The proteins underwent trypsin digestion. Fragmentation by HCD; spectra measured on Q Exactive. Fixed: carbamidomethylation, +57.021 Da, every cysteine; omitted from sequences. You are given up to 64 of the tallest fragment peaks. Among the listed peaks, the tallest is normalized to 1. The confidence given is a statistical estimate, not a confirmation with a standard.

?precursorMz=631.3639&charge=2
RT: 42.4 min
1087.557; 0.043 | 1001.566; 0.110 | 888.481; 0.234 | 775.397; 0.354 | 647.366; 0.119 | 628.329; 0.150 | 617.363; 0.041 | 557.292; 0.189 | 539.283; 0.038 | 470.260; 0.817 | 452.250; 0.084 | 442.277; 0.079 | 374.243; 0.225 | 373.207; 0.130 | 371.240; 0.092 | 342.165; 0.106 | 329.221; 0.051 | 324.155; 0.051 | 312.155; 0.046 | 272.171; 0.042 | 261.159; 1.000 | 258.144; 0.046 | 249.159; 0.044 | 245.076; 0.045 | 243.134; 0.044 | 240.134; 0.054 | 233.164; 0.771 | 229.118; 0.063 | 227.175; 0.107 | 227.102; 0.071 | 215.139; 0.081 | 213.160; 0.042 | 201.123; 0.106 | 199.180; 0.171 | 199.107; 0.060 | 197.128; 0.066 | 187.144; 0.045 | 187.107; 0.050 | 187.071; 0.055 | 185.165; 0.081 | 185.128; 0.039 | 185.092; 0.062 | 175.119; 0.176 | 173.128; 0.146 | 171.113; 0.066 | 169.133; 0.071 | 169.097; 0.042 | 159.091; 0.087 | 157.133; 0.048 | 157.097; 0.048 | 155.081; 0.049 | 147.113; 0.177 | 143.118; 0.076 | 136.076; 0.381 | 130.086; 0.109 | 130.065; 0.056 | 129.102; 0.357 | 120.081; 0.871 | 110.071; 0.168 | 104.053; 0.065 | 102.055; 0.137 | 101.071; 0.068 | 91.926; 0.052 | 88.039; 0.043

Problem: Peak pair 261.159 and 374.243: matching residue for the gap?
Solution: Subtraction gives 113.084, which matches the residue mass of leucine or isoleucine (L/I) (113.084).

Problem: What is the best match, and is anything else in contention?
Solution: LFILFASPPEK, probability 0.99

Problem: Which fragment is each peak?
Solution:
- y1, 147.113
- y3, 373.207
- y4, 470.260
- y5, 557.292
- y6, 628.329
- y7, 775.397
- y8, 888.481
- y9, 1001.566
- b2, 261.159
- b3, 374.243
- y1-H2O, 129.102
- y1-NH3, 130.086
- y2-H2O, 258.144
- y4-H2O, 452.250
- y5-H2O, 539.283
- a2, 233.164
- int SP-CO, 157.097
- int SP, 185.092
- int PE-CO, 199.107
- int IL-CO, 199.180
- int PE, 227.102
- int IL, 227.175
- int PPE, 324.155
- Imm-E, 102.055
- Imm-F, 120.081